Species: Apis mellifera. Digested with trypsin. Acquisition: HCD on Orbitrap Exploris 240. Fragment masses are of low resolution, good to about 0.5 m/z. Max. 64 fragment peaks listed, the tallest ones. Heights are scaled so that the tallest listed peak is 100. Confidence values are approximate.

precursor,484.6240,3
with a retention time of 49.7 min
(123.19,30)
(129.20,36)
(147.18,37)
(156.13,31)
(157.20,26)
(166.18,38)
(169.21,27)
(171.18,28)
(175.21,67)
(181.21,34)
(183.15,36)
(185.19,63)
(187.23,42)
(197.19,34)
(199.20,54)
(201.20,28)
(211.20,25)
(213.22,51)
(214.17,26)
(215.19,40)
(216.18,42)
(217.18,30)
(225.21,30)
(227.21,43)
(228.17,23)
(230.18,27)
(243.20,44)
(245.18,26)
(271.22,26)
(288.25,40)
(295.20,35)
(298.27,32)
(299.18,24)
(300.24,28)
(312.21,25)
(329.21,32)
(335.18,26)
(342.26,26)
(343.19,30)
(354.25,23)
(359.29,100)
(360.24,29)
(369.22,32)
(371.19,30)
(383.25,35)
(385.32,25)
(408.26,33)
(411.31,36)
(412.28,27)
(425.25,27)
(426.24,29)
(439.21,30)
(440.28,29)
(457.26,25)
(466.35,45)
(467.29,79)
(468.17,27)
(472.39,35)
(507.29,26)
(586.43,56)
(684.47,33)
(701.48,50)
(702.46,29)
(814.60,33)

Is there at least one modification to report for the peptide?
Nope.

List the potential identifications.
GGPTLVLLDNLAIR (confidence 0.99)

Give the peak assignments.
y1 175.21
y2-NH3 271.22
y2 288.25
b4-H2O 295.20
y3-NH3 342.26
y3 359.29
y3 13C 360.24
b5 426.24
y4 472.39
b6-H2O 507.29
y5 586.43
y6 701.48
y6 13C 702.46
y7 814.60

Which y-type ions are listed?
y1, y2, y3, y4, y5, y6 and y7.

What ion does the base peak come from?
The identity of the m/z 359.29 peak is y3: the last 3 residues (AIR), charge 1+.

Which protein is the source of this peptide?
Dolichyl-diphosphooligosaccharide--protein glycosyltransferase 48 kDa subunit (552051, A0A7M7IM62), residues 20 to 33.